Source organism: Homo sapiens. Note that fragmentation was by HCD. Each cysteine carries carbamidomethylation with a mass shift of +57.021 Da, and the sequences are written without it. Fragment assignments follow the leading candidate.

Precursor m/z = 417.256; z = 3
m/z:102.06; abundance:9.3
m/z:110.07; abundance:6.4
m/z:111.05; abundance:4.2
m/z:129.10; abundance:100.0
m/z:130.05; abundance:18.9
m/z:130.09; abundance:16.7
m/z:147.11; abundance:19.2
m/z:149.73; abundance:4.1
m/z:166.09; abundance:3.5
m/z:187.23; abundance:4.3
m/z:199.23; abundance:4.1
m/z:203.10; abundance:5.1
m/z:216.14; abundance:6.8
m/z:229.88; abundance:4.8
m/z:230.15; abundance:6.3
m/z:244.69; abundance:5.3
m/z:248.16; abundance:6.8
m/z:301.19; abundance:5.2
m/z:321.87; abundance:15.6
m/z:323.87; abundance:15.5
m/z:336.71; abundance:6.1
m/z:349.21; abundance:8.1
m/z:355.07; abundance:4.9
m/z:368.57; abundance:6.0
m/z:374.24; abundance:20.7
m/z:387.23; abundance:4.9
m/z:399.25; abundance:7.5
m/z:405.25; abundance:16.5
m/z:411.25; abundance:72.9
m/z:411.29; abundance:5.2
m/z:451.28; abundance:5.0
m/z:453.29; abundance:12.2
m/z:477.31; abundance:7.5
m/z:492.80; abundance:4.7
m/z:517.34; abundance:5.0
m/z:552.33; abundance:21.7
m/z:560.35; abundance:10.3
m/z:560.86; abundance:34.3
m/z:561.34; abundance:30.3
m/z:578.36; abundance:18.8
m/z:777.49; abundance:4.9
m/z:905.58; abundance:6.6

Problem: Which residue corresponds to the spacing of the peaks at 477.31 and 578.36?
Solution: A residue mass of 101.05, that of threonine (T), matches the observed gap of 101.05.

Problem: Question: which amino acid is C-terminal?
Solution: Lysine (K)

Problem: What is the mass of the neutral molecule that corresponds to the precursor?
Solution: 1248.746 Da, obtained as 3 × (m/z − 1.00728).

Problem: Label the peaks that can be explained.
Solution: 147.11 y1 +K, 248.16 y2 +T, 349.21 y3 +T, 477.31 y4 +K, 578.36 y5 +T, 777.49 y7 +AK, 905.58 y8 +K, 453.29 y8++, 517.34 y9++ +K, 560.86 y10++ +S, 374.24 y10+++, 130.05 b1 +[Acetyl]-S, 336.71 b6++, 387.23 b7++ +T, 451.28 b8++ +K, 552.33 b10++ +TT, 129.10 y1-H2O, 130.09 y1-NH3, 230.15 y2-H2O, 560.35 y5-H2O, 561.34 y5-NH3, 492.80 b9-H2O++, 102.06 a1, 411.25 parent-H2O+++, 203.10 int. TT, 216.14 int. SK, 301.19 int. AKT

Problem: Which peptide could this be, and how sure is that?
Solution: [Acetyl]-SSKKAKTKTTK
Confidence in the match: 99%
Other contenders: none